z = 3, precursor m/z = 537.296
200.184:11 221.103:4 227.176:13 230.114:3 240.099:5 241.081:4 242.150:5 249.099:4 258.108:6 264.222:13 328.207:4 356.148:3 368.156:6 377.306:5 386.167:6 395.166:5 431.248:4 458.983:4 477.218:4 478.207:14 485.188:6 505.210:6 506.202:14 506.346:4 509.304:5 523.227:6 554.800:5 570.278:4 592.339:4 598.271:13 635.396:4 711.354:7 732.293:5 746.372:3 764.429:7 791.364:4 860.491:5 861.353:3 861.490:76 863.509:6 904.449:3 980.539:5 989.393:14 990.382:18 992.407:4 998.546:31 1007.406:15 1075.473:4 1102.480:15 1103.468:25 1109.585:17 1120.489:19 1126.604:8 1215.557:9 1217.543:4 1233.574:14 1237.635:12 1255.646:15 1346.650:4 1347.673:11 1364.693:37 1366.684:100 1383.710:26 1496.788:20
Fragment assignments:
264.222 y2
377.306 y3
506.346 y4
635.396 y5
764.429 y6
861.490 y7
431.248 y7 2+
998.546 y8
1126.604 y9
1255.646 y10
1383.710 y11
1496.788 y12
227.176 b2
1233.574 b10
1346.650 b11
980.539 y8-H2O
1109.585 y9-NH3
554.800 y9-H2O 2+
1237.635 y10-H2O
1366.684 y11-NH3
1215.557 b10-H2O
230.114 internal QE-CO
240.099 internal QE-H2O
242.150 internal IQ
258.108 internal QE
356.148 internal PEE
368.156 internal QEQ-H2O
386.167 internal QEQ
395.166 internal EQH
485.188 internal PEEE
523.227 internal QEQH
598.271 internal PEEEL
711.354 internal PEEELI
Ranked matches:
1. LIQEQHPEEELIK[Label:2H(4)] (99%)
Cleavages seen: 11 of 12 | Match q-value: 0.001 | Source protein: Spectrin alpha chain, non-erythrocytic 1 (SPTAN1, Q13813) | Protein positions: 215-227 | Organism: Homo sapiens | Neutral mass: 1608.866 Da

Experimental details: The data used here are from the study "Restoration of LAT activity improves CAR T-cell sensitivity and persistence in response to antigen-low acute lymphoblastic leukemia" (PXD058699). Taxonomy: Homo sapiens. Proteins were digested with trypsin. The instrument was Q Exactive HF-X. These are deconvoluted peaks, so an ion of higher charge, the precursor included, can appear at its 1+ m/z.